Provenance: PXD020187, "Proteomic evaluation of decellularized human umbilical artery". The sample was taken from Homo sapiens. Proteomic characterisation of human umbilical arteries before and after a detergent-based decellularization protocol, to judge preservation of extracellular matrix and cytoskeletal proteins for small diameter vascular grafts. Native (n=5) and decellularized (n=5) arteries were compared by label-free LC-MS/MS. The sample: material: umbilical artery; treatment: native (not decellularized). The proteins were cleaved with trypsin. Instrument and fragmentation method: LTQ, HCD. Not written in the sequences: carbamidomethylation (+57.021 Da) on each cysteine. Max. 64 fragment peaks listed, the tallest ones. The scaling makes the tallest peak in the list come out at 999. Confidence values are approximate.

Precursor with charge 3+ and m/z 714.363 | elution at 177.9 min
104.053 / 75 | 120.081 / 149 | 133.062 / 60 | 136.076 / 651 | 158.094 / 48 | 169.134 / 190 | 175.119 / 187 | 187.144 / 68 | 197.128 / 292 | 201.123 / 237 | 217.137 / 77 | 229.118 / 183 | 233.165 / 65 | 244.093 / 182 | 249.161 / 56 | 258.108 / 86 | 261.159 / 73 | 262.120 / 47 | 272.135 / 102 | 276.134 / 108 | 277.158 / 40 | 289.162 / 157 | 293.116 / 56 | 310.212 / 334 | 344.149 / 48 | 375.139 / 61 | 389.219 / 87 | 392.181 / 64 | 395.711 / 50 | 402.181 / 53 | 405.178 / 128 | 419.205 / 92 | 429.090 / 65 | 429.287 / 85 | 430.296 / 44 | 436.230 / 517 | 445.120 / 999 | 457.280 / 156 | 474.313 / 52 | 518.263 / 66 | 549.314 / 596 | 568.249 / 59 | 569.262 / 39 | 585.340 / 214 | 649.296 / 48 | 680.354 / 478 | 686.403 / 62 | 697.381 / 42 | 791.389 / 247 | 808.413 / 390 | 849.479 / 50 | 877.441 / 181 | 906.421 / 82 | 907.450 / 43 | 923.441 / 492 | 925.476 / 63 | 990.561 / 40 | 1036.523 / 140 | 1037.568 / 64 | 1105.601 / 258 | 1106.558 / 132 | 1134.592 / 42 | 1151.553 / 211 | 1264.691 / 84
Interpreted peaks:
| m/z | ion |
|---|---|
| 175.119 | y1 |
| 289.162 | y2 |
| 436.230 | y3 |
| 549.314 | y4 |
| 680.354 | y5 |
| 808.413 | y6 |
| 923.441 | y7 |
| 1036.523 | y8 |
| 1151.553 | y9 |
| 197.128 | b2 |
| 310.212 | b3 |
| 457.280 | b4 |
| 585.340 | b5 |
| 877.441 | b7 |
| 158.094 | y1-NH3 |
| 272.135 | y2-NH3 |
| 419.205 | y3-NH3 |
| 791.389 | y6-NH3 |
| 906.421 | y7-NH3 |
| 169.134 | a2 |
| 429.287 | a4 |
| 201.123 | int. LD-CO |
| 229.118 | int. LD |
| 233.165 | int. LF-CO |
| 244.093 | int. DQ |
| 258.108 | int. QE |
| 261.159 | int. LF |
| 262.120 | int. FN |
| 276.134 | int. FQ |
| 293.116 | int. EY |
| 389.219 | int. LFQ |
| 392.181 | int. YLD |
| 405.178 | int. FQE |
| 518.263 | int. LFQE |
| 104.053 | imm. M |
| 120.081 | imm. F |
| 136.076 | imm. Y |
Peptide matches:
#1 PVLFQEYLDIDQMIFNR (high, 99%)
Modified residues: none
Molecular formula: C99H149N23O28S
Matched intensity: 73%
Species: Homo sapiens
Precursor neutral mass: 2140.067 Da
Stretches of unproven order: P1-V2, E6-Y7